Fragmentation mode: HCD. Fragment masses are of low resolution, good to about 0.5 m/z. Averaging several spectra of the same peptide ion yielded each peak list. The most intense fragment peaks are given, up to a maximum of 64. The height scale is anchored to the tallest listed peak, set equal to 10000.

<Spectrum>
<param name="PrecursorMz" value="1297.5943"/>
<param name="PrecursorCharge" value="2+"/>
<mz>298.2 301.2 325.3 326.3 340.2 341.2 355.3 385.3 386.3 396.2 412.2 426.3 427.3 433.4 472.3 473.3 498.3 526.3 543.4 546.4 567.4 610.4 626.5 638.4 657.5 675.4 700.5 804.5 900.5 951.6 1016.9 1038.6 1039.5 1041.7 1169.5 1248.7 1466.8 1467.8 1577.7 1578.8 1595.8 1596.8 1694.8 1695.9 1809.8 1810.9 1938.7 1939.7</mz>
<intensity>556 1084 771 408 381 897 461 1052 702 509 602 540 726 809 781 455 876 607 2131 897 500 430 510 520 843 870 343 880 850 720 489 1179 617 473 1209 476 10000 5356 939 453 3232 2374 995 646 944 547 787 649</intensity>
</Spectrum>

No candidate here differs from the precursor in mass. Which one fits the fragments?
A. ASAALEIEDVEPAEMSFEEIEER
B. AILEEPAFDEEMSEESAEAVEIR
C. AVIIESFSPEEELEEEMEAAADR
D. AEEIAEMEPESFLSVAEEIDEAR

Candidate A. Matched b and y ions by option: 15 for A, 5 for B, 1 for C and 0 for D.

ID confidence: very strong
Annotation:
m/z 433.4: y3
m/z 546.4: y4
m/z 675.4: y5
m/z 804.5: y6
m/z 951.6: y7
m/z 1038.6: y8
m/z 1169.5: y9
m/z 1466.8: y12
m/z 1595.8: y13
m/z 1694.8: y14
m/z 1809.8: y15
m/z 301.2: b4
m/z 543.4: b6
m/z 900.5: b9
m/z 657.5: y5-H2O
m/z 1577.7: y13-H2O
m/z 396.2: b5-H2O
m/z 526.3: b6-NH3
m/z 638.4: b7-H2O
m/z 1039.5: y8 13C
m/z 1467.8: y12 13C
m/z 1596.8: y13 13C
m/z 1695.9: y14 13C
m/z 1810.9: y15 13C